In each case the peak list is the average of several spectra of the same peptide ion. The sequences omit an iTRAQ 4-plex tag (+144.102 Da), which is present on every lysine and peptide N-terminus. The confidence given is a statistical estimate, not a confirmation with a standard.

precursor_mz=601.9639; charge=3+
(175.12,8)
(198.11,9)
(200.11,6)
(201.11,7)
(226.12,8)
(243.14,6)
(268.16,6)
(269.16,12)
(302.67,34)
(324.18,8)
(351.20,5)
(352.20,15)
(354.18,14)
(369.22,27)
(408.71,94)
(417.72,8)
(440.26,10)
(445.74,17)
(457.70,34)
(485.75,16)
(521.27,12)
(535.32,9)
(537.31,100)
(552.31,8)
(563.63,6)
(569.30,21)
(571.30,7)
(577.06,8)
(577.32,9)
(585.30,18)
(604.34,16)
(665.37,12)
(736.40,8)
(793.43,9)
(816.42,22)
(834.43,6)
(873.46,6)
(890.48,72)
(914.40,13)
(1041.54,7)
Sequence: RPHS[Phospho]PDPGAQPAPPR
Conf.: firm
Mods: phosphorylation on S4
Chemical formula: C72[13C]3H119N25[15N]O24P
Backbone bonds with an ion: 9 of 14
Protein match: Selenoprotein N (Selenon, D3Z2R5)
Residues: 10-24
Species: Mus musculus
Order taken from the database: R1-H3, S4-D6
Labelled peaks:
y1+	175.12
QP internal	226.12
b3++	268.16
y5++	269.16
b4-H3PO4++	302.67
b5-H3PO4++	351.20
y3-NH3+	352.20
PGAQ internal	354.18
y3+	369.22
b6-H3PO4++	408.71
y4+	440.26
y9++	445.74
b6++	457.70
b8-H3PO4++	485.75
b9-H3PO4++	521.27
b3+	535.32
y5+	537.31
prec-H3PO4+++	569.30
b10-H3PO4++	585.30
b4-H3PO4+	604.34
y6+	665.37
y7+	736.40
y8+	793.43
b6-H3PO4+	816.42
y9-NH3+	873.46
y9+	890.48
b6+	914.40
b9-H3PO4+	1041.54

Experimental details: Sample: Mus musculus. Fragmentation was done with HCD.